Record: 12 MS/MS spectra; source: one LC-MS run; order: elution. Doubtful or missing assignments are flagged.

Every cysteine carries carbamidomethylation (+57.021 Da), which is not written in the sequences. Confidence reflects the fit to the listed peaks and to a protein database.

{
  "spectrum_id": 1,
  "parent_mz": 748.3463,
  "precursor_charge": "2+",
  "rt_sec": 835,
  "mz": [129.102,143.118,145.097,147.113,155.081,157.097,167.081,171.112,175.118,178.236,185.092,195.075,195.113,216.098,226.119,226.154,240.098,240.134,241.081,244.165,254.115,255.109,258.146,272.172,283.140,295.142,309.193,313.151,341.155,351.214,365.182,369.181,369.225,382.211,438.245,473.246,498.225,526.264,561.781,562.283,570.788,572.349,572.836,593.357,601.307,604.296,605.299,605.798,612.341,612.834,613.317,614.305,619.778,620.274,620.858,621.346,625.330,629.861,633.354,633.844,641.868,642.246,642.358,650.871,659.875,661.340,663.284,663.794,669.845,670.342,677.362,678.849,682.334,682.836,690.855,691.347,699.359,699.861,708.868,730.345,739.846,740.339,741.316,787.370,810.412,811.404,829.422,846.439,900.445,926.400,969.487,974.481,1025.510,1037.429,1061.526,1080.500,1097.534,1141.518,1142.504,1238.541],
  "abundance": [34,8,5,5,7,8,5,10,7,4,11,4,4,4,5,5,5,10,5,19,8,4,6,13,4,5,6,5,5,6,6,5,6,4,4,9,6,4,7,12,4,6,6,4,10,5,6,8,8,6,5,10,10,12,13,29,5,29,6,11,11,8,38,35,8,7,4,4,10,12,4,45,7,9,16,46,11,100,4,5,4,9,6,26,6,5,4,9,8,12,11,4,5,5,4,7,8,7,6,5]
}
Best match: VASPSQGQVGSSS(ph)PK, 0.65; alternatively VASPSQGQVGS(ph)SSPK, 0.15; alternatively VASPSQGQVGSS(ph)SPK, 0.10
Source protein: Plakophilin-4 (Pkp4, Q68FH0) | Position in protein: 324-338 | Measured neutral mass: 1494.678 Da
Peak labels (top candidate): 129.10 is y1-H2O | 244.17 is y2 | 926.40 is y9 | 620.27 is y12++ isotope | 699.36 is prec-H3PO4++ | 171.11 is b2 | 614.31 is y13-H3PO4++ | 619.78 is y12++ | 240.13 is b3-H2O | 642.25 is y6 | 143.12 is a2 | 258.15 is b3 | 741.32 is y7 | 1037.43 is y10-NH3 | 226.15 is y2-H2O | 1238.54 is y12 | 147.11 is y1 | 663.28 is y13++ | 570.79 is y12-H3PO4++

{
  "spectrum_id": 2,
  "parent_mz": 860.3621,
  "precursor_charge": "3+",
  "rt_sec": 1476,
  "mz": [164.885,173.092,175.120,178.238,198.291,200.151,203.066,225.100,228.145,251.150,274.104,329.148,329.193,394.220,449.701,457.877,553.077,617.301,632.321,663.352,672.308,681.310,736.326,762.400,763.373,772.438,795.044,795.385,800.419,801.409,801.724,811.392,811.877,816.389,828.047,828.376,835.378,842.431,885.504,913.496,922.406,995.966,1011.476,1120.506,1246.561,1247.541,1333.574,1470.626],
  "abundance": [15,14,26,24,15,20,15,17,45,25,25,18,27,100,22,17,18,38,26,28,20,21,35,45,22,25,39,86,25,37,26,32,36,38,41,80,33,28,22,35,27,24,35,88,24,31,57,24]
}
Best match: RAPS(ph)PTAHLHSGS(ph)PTSSMGSGSPGR, 0.85
Molecular formula: C98H161N35O41P2S | Precursor mass error: -5.4 ppm | Source protein: RIMS binding protein 2 (Rimbp2, A0A5F8MPV6) | Position in protein: 25-49 | Measured neutral mass: 2578.064 Da
Peak labels: 394.22 is b4-H3PO4 | 1120.51 is y12 | 1333.57 is y15-H3PO4 | 228.15 is b2 | 617.30 is y7 | 913.50 is b9-H3PO4 | 1011.48 is b9 | 835.38 is y9 | 663.35 is b7-H3PO4 | 329.19 is y3 | 922.41 is y10 | 175.12 is y1 | 251.15 is int HL | 800.42 is b8-H3PO4 | 1470.63 is y16-H3PO4 | 1246.56 is y14-H3PO4 | 449.70 is b8++ | 681.31 is b13-H3PO4++ | 200.15 is a2 | 329.15 is int SGSP | 225.10 is int HS | 173.09 is int TA

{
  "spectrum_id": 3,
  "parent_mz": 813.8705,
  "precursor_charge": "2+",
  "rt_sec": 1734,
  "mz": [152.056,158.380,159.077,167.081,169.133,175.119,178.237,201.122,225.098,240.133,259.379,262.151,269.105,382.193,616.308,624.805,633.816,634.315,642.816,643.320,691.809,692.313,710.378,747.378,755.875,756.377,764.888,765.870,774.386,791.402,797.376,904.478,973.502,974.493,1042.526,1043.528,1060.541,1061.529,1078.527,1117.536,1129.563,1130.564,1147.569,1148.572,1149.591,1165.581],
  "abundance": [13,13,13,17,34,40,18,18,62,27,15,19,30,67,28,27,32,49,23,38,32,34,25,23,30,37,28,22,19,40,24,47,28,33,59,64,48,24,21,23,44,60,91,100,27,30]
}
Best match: LMHSSS(ph)LNNTSISR, 0.75; alternatively LMHSS(ph)SLNNTSISR, 0.20
Source protein: Phosphodiesterase (Pde4b, B1AWC9) | Position in protein: 314-327 | Measured neutral mass: 1625.726 Da
Peak labels (top candidate): 1148.57 is y11-H3PO4 isotope | 1147.57 is y11-H3PO4 | 382.19 is b3 | 634.32 is b12-H3PO4++ | 1060.54 is y10-H3PO4 | 904.48 is y8 | 175.12 is y1 | 791.40 is y7 | 692.31 is y12++ isotope | 691.81 is y12++ | 973.50 is y9-H3PO4 | 764.89 is prec-H3PO4++ | 642.82 is y12-H3PO4++ | 262.15 is y2

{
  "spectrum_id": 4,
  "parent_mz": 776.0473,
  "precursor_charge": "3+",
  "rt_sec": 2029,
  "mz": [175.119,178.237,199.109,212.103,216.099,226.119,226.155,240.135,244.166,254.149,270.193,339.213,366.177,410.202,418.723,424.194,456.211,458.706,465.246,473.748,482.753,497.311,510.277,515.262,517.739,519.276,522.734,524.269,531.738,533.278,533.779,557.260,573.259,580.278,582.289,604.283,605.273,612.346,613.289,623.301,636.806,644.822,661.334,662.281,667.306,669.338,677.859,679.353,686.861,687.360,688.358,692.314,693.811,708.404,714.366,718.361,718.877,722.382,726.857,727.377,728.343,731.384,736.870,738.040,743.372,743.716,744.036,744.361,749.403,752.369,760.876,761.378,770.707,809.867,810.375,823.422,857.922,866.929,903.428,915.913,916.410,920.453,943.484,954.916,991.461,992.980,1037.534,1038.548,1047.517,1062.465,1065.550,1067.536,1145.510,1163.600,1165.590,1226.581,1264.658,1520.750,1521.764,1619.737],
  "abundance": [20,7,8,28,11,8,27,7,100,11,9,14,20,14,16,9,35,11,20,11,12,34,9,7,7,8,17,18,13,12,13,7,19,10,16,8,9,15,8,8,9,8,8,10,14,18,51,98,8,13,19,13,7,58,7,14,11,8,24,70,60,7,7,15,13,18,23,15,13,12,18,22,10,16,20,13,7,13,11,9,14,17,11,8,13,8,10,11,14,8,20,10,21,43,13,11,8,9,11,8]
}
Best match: RLS(ph)SVSHSQTPGSVDPNPGVPK, 0.75; alternatively RLSS(ph)VSHSQTPGSVDPNPGVPK, 0.20
Source protein: G-protein coupled receptor 165 (Gpr165, Q3V3A3) | Position in protein: 404-425 | Measured neutral mass: 2325.120 Da
Peak labels (top candidate): 244.17 is y2 | 708.40 is y7 | 1163.60 is y12 | 456.21 is int PGSVD | 497.31 is y5 | 226.16 is y2-H2O | 761.38 is b15-H3PO4++ isotope | 1145.51 is b10-H2O | 1065.55 is b10-H3PO4 | 366.18 is int PNPG | 810.38 is b15++ isotope | 465.25 is int PNPGV | 688.36 is y14-NH3++ | 573.26 is b10-H2O++ | 760.88 is b15-H3PO4++ | 522.73 is b9-H2O++ | 418.72 is b8-H3PO4++ | 809.87 is b15++ | 612.35 is b6-H3PO4 | 339.21 is b3-H3PO4 | 916.41 is b8-H2O | 743.37 is prec-H3PO4+++ | 533.78 is y11++ | 823.42 is y8 | 531.74 is b9++ | 749.40 is b7-H3PO4 | 692.31 is b6-H2O | 533.28 is b10-H3PO4++ | 482.75 is b9-H3PO4++ | 254.15 is int PGV | 1521.76 is b15-H3PO4 isotope | 458.71 is b8-H2O++ | 424.19 is b7++ | 270.19 is b2 | 605.27 is b5-H2O | 1520.75 is b15-H3PO4 | 1264.66 is y13 | 992.98 is b20-H3PO4++ | 1062.47 is b9 | 623.30 is b5 | 954.92 is b18-H2O++ | 693.81 is b13-H2O++ | 731.38 is y15-H2O++

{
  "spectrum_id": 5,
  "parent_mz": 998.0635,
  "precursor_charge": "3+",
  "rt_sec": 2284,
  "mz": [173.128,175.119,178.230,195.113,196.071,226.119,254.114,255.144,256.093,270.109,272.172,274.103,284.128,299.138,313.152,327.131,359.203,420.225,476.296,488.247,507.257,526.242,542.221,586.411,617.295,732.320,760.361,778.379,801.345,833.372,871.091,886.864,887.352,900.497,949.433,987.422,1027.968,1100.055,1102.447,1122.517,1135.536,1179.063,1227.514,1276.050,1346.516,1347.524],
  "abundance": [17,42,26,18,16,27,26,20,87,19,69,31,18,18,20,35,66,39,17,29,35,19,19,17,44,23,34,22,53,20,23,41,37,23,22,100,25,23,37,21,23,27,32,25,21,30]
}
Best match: DGTAPPPQSPSSPGSGQDEDWS(ph)DEESPR, 0.90
Molecular formula: C119H175N34O55P | Precursor mass error: +0.2 ppm | Source protein: Protein kinase C and casein kinase II substrate protein 3 (Pacsin3, Q99JB8) | Position in protein: 333-360 | Measured neutral mass: 2991.169 Da
Peak labels: 987.42 is y8-H3PO4 | 256.09 is b3-H2O | 272.17 is y2 | 359.20 is y3 | 801.35 is y7-H3PO4 | 617.30 is y5 | 175.12 is y1 | 886.86 is y16-H3PO4++ | 420.23 is int PPPQ | 1102.45 is y9-H3PO4 | 327.13 is b4-H2O | 507.26 is int PPPQS | 274.10 is b3 | 1347.52 is y11-H3PO4 isotope | 488.25 is y4 | 226.12 is int PQ | 732.32 is y6 | 1122.52 is b12 | 1346.52 is y11-H3PO4 | 833.37 is b9-H2O | 313.15 is int PQS | 255.14 is y2-NH3 | 542.22 is int PGSGQD | 195.11 is int PP | 299.14 is int PGSG

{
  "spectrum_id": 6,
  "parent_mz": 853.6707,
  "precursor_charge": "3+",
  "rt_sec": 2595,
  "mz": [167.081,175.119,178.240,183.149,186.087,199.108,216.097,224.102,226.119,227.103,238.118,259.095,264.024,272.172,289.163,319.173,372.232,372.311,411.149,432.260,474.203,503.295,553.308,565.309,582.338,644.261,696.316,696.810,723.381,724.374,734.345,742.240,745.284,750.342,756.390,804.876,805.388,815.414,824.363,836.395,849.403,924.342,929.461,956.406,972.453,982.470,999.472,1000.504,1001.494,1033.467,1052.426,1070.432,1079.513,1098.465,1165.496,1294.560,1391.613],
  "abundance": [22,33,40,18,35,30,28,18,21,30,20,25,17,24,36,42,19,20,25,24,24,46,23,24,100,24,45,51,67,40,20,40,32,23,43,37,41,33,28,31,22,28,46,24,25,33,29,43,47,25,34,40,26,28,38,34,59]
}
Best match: SRS(ph)ESDLSQPES(ph)DEEGYALSGR, 0.35; alternatively S(ph)RSESDLSQPES(ph)DEEGYALSGR, 0.25; alternatively SRSES(ph)DLSQPES(ph)DEEGYALSGR, 0.25
Source protein: HECT-type E3 ubiquitin transferase (Herc1, E9PZP8) | Position in protein: 1510-1531 | Measured neutral mass: 2557.990 Da
Peak labels (top candidate): 723.38 is y7 | 1391.61 is y13-H3PO4 | 503.30 is y5 | 696.32 is y13-H3PO4++ | 319.17 is y3 | 742.24 is b6 | 1070.43 is b9 | 1294.56 is y12-H3PO4 | 175.12 is y1 | 924.34 is b8-H2O | 972.45 is b9-H3PO4 | 644.26 is b6-H3PO4 | 432.26 is y4

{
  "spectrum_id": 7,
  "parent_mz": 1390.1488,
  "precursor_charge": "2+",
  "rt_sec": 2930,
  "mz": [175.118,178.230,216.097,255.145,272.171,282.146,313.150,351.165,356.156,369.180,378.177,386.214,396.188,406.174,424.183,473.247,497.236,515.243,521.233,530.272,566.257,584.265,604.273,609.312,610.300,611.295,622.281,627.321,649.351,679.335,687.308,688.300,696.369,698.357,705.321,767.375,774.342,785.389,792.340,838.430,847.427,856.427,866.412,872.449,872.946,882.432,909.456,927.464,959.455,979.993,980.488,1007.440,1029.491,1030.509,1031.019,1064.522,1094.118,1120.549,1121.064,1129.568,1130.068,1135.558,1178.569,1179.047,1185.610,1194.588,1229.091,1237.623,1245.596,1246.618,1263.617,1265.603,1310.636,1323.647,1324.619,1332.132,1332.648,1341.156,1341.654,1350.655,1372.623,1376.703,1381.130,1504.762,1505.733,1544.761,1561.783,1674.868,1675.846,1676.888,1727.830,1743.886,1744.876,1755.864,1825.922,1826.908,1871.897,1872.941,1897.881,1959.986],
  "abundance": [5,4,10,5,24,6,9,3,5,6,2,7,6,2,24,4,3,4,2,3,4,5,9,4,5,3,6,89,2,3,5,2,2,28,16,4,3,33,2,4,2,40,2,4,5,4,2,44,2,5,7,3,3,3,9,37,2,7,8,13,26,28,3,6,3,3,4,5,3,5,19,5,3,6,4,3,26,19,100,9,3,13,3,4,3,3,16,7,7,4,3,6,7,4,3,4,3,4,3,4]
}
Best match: (pyro)-QPSQPTTSQS(ph)LGQLQAHAASAPGSNPR, 0.70; alternatively (pyro)-QPSQPTTS(ph)QSLGQLQAHAASAPGSNPR, 0.25
Measured neutral mass: 2778.283 Da
Peak labels (top candidate): 627.32 is y6 | 927.46 is y10 | 856.43 is y9 | 1064.52 is y11 | 785.39 is y8 | 698.36 is y7 | 1135.56 is y12 | 1130.07 is y23-H3PO4++ isotope | 424.18 is b4 | 272.17 is y2 | 1341.16 is prec-H3PO4++ | 1263.62 is y13 | 1561.78 is y16 | 705.32 is b7-H2O | 1376.70 is y14 | 1129.57 is y23-H3PO4++ | 216.10 is int SQ | 604.27 is b6-H2O | 313.15 is int PSQ | 980.49 is y20-H3PO4++ isotope | 1744.88 is y18-H3PO4 isotope | 1674.87 is y17 | 386.21 is y3 | 622.28 is b6 | 1743.89 is y18-H3PO4 | 396.19 is a4 | 175.12 is y1 | 872.95 is y18-H3PO4++ isotope | 979.99 is y20-H3PO4++ | 610.30 is y6-NH3 | 356.16 is int PGSN | 255.15 is y2-NH3 | 767.38 is y8-H2O | 609.31 is y6-H2O | 473.25 is y4 | 1504.76 is y15 | 872.45 is y18-H3PO4++ | 515.24 is int PTTSQ | 530.27 is y5 | 1544.76 is y16-NH3 | 1007.44 is b10-H3PO4 | 1030.51 is y21-H3PO4++ | 1381.13 is prec-H2O++ | 406.17 is b4-H2O | 521.23 is b5 | 909.46 is y10-H2O

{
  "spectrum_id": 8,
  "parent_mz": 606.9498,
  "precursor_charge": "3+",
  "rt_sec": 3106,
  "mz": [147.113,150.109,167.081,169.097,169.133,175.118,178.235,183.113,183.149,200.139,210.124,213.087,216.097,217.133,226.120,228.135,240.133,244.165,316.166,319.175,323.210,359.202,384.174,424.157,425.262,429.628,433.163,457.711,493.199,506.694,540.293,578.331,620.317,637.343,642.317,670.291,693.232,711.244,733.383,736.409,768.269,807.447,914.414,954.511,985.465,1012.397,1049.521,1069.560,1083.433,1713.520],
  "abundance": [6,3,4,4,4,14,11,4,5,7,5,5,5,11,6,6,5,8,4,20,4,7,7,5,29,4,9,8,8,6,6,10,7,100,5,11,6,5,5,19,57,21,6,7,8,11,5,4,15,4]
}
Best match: RNS(ph)DSAGPFAVPDHLR, 0.75; alternatively RNSDS(ph)AGPFAVPDHLR, 0.25
Source protein: E3 ubiquitin-protein ligase TTC3 (Ttc3, O88196) | Position in protein: 1058-1073 | Measured neutral mass: 1817.828 Da
Peak labels (top candidate): 637.34 is y5 | 768.27 is b7 | 425.26 is y3 | 807.45 is y7 | 319.18 is y5++ | 736.41 is y6 | 1083.43 is b10 | 175.12 is y1 | 670.29 is b7-H3PO4 | 1012.40 is b9 | 433.16 is b8++ | 457.71 is b9-H3PO4++ | 954.51 is y8 | 620.32 is y5-NH3 | 384.17 is b8-H3PO4++ | 914.41 is b9-H3PO4 | 506.69 is b9++ | 693.23 is b6-H2O | 540.29 is y4 | 226.12 is int AGP | 424.16 is b8-H2O++ | 213.09 is int PD | 216.10 is int SAG | 711.24 is b6 | 316.17 is int PFA

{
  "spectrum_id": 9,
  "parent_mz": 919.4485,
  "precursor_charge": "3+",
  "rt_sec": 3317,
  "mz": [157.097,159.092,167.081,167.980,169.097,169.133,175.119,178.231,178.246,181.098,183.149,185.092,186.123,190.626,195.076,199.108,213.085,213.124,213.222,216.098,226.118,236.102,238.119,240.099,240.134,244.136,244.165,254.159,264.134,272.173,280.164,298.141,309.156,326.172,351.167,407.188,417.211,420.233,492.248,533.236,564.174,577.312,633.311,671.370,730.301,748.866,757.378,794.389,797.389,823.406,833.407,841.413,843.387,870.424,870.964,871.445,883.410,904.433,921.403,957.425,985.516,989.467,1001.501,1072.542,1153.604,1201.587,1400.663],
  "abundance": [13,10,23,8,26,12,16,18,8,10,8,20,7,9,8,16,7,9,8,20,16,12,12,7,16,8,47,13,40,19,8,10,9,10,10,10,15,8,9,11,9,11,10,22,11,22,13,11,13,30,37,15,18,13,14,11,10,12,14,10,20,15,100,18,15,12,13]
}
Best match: AKAAETVPDLPS(ph)PPTEAPAPASNTSTR, 0.85
Molecular formula: C114H187N32O45P | Precursor mass error: +6.2 ppm | Source protein: TOM1-like protein 2 (Tom1l2, Q5SRX1) | Position in protein: 468-494 | Measured neutral mass: 2755.324 Da
Peak labels: 1001.50 is y10 | 833.41 is y8 | 748.87 is y15++ | 671.37 is b7 | 1072.54 is y11 | 240.13 is int APA | 175.12 is y1 | 417.21 is y8++ | 1201.59 is y12 | 904.43 is y9 | 298.14 is int EAP | 326.17 is int PDL | 492.25 is y10-H2O++

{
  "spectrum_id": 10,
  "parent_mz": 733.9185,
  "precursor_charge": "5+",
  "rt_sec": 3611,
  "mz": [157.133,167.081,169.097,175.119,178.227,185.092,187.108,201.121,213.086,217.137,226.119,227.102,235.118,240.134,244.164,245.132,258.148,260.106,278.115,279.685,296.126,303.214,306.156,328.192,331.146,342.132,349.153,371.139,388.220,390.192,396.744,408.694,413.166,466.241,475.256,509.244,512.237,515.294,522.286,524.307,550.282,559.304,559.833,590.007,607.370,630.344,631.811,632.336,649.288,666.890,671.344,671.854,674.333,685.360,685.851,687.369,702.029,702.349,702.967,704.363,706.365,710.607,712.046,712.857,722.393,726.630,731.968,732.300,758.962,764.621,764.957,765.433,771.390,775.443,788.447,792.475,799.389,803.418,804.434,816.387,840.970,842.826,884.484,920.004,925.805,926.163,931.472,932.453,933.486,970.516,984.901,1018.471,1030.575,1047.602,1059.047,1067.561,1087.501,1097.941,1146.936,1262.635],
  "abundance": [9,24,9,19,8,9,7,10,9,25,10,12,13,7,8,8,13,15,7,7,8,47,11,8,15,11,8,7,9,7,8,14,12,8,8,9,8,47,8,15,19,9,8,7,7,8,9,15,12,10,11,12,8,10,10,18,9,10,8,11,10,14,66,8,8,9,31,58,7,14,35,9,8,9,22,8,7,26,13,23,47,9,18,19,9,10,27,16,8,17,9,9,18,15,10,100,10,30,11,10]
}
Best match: MLPHAPGVQMQAIPEDAVHEDS(ph)GDEDGEDPDKR, 0.90
Molecular formula: C148H230N43O60PS2 | Precursor mass error: +3.1 ppm | Source protein: Histone deacetylase 2 (Hdac2, P70288) | Position in protein: 373-405 | Measured neutral mass: 3664.556 Da
Peak labels: 303.21 is y2 | 515.29 is y4 | 764.96 is y20+++ isotope | 931.47 is b9 | 803.42 is b8 | 217.14 is a2 | 816.39 is y7 | 550.28 is b5 | 175.12 is y1 | 331.15 is int MQA | 408.69 is y7++ | 764.62 is y20+++ | 258.15 is y4++ | 649.29 is int PEDAVH | 413.17 is int PEDA | 342.13 is int PED | 704.36 is b7 | 306.16 is int PHA | 226.12 is int APG | 245.13 is b2 | 466.24 is b9++ | 512.24 is int PEDAV | 522.29 is a5

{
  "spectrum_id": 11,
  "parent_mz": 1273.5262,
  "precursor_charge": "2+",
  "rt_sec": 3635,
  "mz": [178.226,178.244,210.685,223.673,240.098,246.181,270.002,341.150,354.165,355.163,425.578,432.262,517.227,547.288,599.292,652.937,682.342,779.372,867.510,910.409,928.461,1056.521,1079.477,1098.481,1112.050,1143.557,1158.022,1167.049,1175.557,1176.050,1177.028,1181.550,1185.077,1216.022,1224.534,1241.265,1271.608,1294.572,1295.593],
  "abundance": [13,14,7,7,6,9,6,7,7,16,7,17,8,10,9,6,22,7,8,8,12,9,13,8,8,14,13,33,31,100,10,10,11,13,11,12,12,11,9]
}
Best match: KVAELEEEQSQGS(ph)SSYS(ph)DWVK, 0.25; alternatively KVAELEEEQSQGSSS(ph)YS(ph)DWVK, 0.20; alternatively KVAELEEEQSQGSS(ph)SYS(ph)DWVK, 0.15; alternatively KVAELEEEQSQGS(ph)SS(ph)YSDWVK, 0.10
Measured neutral mass: 2545.038 Da
Peak labels (top candidate): 432.26 is y3 | 1143.56 is b10 | 1271.61 is b11 | 928.46 is b8 | 1224.53 is prec-H3PO4++ | 547.29 is y4 | 246.18 is y2 | 1056.52 is b9 | 779.37 is y6-H3PO4

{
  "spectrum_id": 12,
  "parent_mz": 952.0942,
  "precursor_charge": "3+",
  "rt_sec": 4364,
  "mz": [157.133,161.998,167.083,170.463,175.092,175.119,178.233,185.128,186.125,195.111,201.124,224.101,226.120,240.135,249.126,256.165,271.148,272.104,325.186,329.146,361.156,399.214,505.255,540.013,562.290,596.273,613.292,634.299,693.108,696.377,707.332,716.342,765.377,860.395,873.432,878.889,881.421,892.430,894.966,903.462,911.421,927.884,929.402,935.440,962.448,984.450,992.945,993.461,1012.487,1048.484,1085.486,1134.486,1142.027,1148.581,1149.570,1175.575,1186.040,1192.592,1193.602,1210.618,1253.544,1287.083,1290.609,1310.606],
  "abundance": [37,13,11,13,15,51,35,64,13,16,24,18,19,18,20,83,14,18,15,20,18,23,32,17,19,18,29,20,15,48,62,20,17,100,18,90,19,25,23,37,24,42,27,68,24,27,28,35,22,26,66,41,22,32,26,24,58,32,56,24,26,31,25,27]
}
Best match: AIAMSLGQDIPMDQRAES(ph)PEEVACR, 0.99
Molecular formula: C113H189N34O44PS3 | Precursor mass error: +3.9 ppm | Source protein: E3 ubiquitin-protein ligase HUWE1 (Huwe1, Q7TMY8) | Position in protein: 1378-1402 | Measured neutral mass: 2853.261 Da
Peak labels: 860.40 is y7 | 878.89 is y15-H3PO4++ | 256.17 is b3 | 935.44 is y16-H3PO4++ | 1085.49 is y19-H3PO4++ | 185.13 is b2 | 707.33 is y12-H3PO4++ | 175.12 is y1 | 927.88 is y15++ | 1134.49 is y19++ | 157.13 is a2 | 505.26 is y4 | 992.95 is y17-H3PO4++ | 201.12 is int SL | 1142.03 is y20-H3PO4++ | 634.30 is y5

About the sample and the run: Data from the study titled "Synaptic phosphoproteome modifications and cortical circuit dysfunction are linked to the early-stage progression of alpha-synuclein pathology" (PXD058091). Species sampled: Mus musculus. Conditions of this sample: strain: C57; material: sensorimotor cortex homogenate; treatment: monomeric alpha-synuclein (control); time: 3 months post-injection; extract: phosphopeptide enrichment (PolyMAC). Enzyme: trypsin. These are HCD spectra acquired on Orbitrap Fusion Lumos.